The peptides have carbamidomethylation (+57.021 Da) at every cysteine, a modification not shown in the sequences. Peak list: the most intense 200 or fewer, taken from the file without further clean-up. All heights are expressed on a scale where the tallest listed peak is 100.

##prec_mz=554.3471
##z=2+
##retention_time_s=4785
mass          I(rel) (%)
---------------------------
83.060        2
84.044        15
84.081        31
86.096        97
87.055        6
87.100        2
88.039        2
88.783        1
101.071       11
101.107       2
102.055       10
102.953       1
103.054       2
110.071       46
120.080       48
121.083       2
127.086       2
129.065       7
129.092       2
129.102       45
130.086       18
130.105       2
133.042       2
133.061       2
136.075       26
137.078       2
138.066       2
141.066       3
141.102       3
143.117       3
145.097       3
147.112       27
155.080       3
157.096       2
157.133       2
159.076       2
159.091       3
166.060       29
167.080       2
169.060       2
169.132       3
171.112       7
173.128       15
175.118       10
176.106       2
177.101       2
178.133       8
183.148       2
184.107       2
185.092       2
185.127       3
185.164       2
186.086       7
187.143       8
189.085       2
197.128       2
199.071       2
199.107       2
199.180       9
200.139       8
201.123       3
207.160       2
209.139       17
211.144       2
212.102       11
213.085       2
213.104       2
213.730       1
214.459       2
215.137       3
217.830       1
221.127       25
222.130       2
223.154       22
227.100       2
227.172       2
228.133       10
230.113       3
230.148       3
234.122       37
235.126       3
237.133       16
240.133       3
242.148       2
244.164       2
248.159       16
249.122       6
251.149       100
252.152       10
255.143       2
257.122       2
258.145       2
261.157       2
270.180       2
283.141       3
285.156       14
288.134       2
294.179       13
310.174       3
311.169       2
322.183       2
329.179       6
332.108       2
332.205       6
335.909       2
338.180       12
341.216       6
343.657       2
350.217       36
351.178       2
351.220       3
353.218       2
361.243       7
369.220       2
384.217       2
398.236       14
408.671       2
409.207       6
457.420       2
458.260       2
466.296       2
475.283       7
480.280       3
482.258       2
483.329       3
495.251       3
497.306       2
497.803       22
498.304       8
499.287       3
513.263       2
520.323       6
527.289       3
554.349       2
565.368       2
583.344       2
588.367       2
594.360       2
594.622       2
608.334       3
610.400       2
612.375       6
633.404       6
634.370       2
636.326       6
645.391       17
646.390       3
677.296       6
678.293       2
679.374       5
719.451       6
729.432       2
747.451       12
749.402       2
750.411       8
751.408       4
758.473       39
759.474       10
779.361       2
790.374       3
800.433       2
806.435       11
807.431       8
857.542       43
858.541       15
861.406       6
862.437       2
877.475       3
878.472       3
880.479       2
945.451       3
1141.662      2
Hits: {"LHVLGLNITK": "99%"}
Cleavages seen: 9 of 9
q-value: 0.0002
Labelled peaks: 251.149 = b2, 86.096 = Imm-L/I, 110.071 = Imm-H, 129.102 = y1-H2O, 857.542 = y8, 758.473 = y7, 350.217 = b3, 84.081 = Imm-K-NH3, 147.112 = y1, 497.803 = y9^2, 223.154 = a2, 130.086 = y1-NH3, 645.391 = y6, 209.139 = HV-CO internal, 237.133 = HV internal, 248.159 = y2, 858.541 = y8 isotope, 285.156 = GLN internal, 398.236 = LGLN internal, 747.451 = b7, 759.474 = y7 isotope, 228.133 = LN internal, 252.152 = b2 isotope, 498.304 = y9^2 isotope, 200.139 = LN-CO internal, 187.143 = IT-CO internal, 171.112 = LG internal, 475.283 = y4, 361.243 = y3, 332.205 = b3-H2O, 329.179 = NIT internal, 719.451 = a7, 520.323 = b5, 341.216 = LNI internal, 633.404 = b6, 87.055 = Imm-N, 646.390 = y6 isotope, 351.220 = b3 isotope, 215.137 = IT internal, 143.117 = LG-CO internal, 230.148 = y2-H2O, 270.180 = VLG internal, 197.128 = IT-H2O internal, 588.367 = y5, 87.100 = Imm-L/I isotope, 130.105 = y1-H2O isotope, 311.169 = NIT-H2O internal, 729.432 = b7-H2O, 458.260 = y4-NH3, 554.349 = parent^2, 101.107 = Imm-K

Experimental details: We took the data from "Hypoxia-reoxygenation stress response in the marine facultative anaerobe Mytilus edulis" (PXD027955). The sample was obtained from Mytilus edulis. Experimental condition: material: digestive gland mitochondria; extract: phosphoprotein enrichment; treatment: normoxic control. Enzymatic digestion was performed using trypsin. What were the spectra measured on? Q Exactive.